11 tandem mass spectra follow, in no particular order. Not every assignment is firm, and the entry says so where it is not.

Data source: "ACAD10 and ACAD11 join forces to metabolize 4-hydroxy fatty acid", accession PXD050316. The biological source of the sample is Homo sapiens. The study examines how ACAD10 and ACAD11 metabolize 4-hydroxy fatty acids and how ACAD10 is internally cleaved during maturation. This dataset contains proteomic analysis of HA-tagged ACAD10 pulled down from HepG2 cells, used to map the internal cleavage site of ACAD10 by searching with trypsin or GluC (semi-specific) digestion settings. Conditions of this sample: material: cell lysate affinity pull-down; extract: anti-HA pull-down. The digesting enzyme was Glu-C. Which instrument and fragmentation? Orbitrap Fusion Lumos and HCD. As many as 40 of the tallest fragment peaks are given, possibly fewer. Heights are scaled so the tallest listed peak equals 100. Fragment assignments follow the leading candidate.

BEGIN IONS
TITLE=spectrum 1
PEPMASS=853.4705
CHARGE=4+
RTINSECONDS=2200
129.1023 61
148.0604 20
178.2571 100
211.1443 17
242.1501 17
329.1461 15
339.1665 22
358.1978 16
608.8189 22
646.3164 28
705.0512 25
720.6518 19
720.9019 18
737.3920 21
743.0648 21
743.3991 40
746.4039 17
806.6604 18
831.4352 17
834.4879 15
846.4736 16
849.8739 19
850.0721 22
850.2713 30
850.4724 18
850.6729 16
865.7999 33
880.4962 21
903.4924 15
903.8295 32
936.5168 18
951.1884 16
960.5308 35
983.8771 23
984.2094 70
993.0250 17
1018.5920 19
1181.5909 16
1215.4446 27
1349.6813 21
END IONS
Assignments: no ion series assigned
Rank 1: not identified

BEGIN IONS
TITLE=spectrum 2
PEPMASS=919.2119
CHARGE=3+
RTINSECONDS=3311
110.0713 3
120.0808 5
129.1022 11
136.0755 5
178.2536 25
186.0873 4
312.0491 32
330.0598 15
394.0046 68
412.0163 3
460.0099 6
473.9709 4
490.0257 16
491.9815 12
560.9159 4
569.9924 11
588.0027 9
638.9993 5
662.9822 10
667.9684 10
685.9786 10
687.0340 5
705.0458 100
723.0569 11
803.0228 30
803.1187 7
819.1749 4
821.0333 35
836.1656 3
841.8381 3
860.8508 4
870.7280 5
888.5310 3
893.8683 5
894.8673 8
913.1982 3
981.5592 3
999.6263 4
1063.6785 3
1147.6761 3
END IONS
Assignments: no ion series assigned
Rank 1: unknown

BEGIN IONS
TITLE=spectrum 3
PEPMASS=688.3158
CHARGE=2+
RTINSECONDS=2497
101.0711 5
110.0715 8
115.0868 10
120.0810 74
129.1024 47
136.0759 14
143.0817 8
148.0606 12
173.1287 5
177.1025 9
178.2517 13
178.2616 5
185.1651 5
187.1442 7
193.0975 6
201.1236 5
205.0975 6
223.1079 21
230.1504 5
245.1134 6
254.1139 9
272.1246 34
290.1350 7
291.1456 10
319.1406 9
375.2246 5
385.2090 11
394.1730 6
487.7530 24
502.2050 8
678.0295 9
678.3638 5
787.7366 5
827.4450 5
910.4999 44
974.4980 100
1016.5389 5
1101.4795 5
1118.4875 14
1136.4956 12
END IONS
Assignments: no ion series assigned
Rank 1: no reliable match

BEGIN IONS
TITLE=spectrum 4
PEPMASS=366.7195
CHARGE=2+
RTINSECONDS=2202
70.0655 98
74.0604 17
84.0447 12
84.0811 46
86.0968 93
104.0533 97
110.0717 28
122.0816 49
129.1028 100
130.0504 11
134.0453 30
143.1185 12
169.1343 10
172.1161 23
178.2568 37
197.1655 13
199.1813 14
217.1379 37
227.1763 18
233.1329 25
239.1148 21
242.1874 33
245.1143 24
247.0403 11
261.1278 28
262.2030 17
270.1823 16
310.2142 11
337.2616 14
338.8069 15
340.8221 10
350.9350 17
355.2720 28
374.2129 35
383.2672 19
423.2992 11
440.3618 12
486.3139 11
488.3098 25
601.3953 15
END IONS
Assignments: no ion series assigned
Rank 1: no peptide assigned

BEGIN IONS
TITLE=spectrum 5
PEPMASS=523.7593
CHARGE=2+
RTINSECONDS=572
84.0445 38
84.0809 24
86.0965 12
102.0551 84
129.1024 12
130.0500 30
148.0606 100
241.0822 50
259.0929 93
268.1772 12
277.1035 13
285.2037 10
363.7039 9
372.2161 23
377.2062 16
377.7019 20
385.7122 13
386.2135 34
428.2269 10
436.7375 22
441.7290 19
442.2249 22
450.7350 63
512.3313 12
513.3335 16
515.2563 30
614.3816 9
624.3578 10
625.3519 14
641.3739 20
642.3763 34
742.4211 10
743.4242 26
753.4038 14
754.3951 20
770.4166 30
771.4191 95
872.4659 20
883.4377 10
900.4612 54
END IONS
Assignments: 148.0606 = y1 +E, 277.1035 = y2 +E, 285.2037 = b2 +KR, 512.3313 = b4 +IN, 641.3739 = b5 +E, 770.4166 = b6 +E, 385.7122 = b6^2, 130.0500 = y1-H2O, 259.0929 = y2-H2O, 268.1772 = b2-NH3, 742.4211 = a6, 84.0445 = immonium E-H2O, 84.0809 = immonium K-NH3, 86.0965 = immonium L/I, 102.0551 = immonium E
Rank 1: KRINEEEE
Estimated confidence: strong, 95%
Competing matches: -
Cleavages seen: 5 of 7

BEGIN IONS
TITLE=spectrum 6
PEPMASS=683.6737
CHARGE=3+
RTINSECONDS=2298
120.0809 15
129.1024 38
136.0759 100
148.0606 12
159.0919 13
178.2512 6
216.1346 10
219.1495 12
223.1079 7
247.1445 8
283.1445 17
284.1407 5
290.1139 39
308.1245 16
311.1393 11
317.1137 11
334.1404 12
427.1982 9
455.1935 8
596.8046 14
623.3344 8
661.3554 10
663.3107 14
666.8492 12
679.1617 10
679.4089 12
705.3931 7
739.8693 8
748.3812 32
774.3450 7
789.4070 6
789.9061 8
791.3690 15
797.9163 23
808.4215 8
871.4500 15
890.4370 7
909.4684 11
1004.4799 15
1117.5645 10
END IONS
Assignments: no ion series assigned
Rank 1: none found

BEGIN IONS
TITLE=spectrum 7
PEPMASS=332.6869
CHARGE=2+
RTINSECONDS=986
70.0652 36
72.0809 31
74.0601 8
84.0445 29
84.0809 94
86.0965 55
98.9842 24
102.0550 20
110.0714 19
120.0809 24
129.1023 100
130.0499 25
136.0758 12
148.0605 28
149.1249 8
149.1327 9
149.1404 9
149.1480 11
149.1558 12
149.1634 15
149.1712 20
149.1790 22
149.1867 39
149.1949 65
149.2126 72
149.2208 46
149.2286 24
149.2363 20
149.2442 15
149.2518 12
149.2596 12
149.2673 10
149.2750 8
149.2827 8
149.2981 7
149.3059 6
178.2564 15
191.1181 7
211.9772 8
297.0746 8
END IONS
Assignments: no ion series assigned
Rank 1: no reliable match

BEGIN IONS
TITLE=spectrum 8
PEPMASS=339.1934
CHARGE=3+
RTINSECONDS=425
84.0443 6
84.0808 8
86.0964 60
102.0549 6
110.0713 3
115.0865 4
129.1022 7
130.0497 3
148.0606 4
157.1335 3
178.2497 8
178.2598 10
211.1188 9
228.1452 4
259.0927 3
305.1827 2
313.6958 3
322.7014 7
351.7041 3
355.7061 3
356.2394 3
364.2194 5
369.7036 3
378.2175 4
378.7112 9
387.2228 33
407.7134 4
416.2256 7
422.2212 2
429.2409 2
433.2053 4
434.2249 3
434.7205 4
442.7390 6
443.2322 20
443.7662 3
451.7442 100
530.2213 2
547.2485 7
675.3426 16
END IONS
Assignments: no ion series assigned
Rank 1: no reliable match

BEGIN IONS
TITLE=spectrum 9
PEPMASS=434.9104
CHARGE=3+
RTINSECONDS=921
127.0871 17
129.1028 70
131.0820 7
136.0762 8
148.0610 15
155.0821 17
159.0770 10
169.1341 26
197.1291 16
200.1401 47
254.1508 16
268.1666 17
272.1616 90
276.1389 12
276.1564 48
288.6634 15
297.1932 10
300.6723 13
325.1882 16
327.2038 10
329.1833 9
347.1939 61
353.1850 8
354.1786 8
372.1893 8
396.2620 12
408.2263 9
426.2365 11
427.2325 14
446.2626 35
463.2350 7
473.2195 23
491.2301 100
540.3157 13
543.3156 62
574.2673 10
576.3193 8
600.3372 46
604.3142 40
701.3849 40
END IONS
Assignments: no ion series assigned
Rank 1: no peptide assigned

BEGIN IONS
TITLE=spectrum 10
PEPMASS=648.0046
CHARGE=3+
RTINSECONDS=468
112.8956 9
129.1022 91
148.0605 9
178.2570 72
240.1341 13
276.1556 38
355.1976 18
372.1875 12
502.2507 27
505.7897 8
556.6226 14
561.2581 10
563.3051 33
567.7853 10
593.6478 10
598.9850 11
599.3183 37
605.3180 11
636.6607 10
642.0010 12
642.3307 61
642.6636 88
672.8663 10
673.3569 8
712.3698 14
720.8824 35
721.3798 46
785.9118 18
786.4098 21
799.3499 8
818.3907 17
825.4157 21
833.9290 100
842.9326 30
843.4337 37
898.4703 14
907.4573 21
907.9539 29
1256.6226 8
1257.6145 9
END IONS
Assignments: 148.0605 = y1 +E, 276.1556 = y2 +K, 502.2507 = y4 +PE, 818.3907 = y7 +STQ, 672.8663 = y11^2, 785.9118 = y13^2 +PE, 842.9326 = y14^2 +N, 907.4573 = y15^2 +E, 372.1875 = b3 +KEN, 505.7897 = b8^2, 720.8824 = b12^2, 833.9290 = b14^2 +PE, 240.1341 = b2-H2O, 712.3698 = b12-NH3^2, 825.4157 = b14-NH3^2, 642.0010 = p-H2O^3, 642.3307 = p-NH3^3, 355.1976 = internal PEK, 642.6636 = p-NH3^3 isotope, 721.3798 = b12^2 isotope, 786.4098 = y13^2 isotope, 843.4337 = y14^2 isotope, 907.9539 = y15^2 isotope
Rank 1: KENPEKRKNSTQPEKE
Estimated confidence: very strong, 99%
Competing matches: -
Cleavages seen: 9 of 15

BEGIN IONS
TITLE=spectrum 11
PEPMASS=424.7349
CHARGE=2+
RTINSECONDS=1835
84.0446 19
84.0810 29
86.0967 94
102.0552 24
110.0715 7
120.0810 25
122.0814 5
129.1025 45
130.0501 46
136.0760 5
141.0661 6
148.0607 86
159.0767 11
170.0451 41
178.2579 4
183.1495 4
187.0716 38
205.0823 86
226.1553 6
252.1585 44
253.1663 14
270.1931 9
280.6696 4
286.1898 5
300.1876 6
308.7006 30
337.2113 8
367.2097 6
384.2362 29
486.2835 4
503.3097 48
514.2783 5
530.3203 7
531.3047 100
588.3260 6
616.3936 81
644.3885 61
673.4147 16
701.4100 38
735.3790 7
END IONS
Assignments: 148.0607 = y1 +E, 205.0823 = y2 +G, 735.3790 = y6, 270.1931 = b2 +IR, 384.2362 = b3 +N, 531.3047 = b4 +F, 644.3885 = b5 +L, 701.4100 = b6 +G, 130.0501 = y1-H2O, 187.0716 = y2-H2O, 253.1663 = b2-NH3, 367.2097 = b3-NH3, 514.2783 = b4-NH3, 503.3097 = a4, 616.3936 = a5, 673.4147 = a6, 84.0446 = immonium E-H2O, 86.0967 = immonium L/I, 102.0552 = immonium E, 120.0810 = immonium F
Rank 1: IRNFLGE
Estimated confidence: strong, 95%
Competing matches: -
Cleavages seen: 6 of 6